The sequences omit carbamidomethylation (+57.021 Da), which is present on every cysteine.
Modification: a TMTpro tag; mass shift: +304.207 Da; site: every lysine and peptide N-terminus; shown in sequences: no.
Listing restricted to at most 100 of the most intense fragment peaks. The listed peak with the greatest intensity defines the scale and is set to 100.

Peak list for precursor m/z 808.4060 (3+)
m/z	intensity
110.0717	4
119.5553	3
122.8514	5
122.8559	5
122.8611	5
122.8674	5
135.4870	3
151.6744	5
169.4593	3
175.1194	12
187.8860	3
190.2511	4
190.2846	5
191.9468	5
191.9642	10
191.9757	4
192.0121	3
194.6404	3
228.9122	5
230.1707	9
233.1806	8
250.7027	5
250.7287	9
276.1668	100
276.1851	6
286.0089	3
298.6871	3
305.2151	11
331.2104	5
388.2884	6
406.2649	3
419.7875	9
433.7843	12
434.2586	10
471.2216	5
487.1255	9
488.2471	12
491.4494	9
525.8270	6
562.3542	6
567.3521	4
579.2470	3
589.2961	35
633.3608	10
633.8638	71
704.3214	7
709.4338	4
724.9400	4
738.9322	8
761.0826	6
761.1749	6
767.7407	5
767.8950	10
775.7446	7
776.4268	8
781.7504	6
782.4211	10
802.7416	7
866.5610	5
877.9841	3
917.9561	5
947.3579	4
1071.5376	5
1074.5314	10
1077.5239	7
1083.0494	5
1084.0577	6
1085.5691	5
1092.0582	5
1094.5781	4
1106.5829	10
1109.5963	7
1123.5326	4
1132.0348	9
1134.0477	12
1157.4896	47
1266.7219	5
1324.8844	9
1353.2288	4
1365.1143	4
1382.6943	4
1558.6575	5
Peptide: EKPSTDPLY[+79.9663]DTPDTR
Certainty: 0.99
Not ruled out: none
Molecular formula: C90[13C]14H166N21[15N]4O38P; Theoretical neutral mass: 2422.1914 Da; Mass error: +2.0 ppm; Matched intensity: 51%; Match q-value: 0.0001; Protein match: Ras and Rab interactor 1 (Rin1, Q921Q7); Organism: Mus musculus; Measured neutral mass: 2422.196 Da; Order not fixed by the main ion series: P3-S4, T5-D6, P7-L8, P12-D13
Marked peaks:
175.1194: y1
276.1668: y2
305.2151: tag ion
406.2649: a1
433.7843: b2++
434.2586: b1
471.2216: y4-NH3
488.2471: y4
525.8270: b4++
579.2470: y9++
589.2961: y5
633.8638: b6++
704.3214: y6
738.9322: b8++
775.7446: p-H3PO4+++
866.5610: b2
917.9561: b10++
947.3579: y7
1074.5314: b13++
1157.4896: y9
1266.7219: b6

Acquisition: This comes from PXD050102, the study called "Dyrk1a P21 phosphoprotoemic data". Taxon: Mus musculus. The sample: material: whole brain; time: postnatal day 21; extract: phosphopeptide immunoaffinity enrichment. The digesting enzyme was trypsin. For these measurements the instrument was Orbitrap Fusion and fragmentation was done by HCD.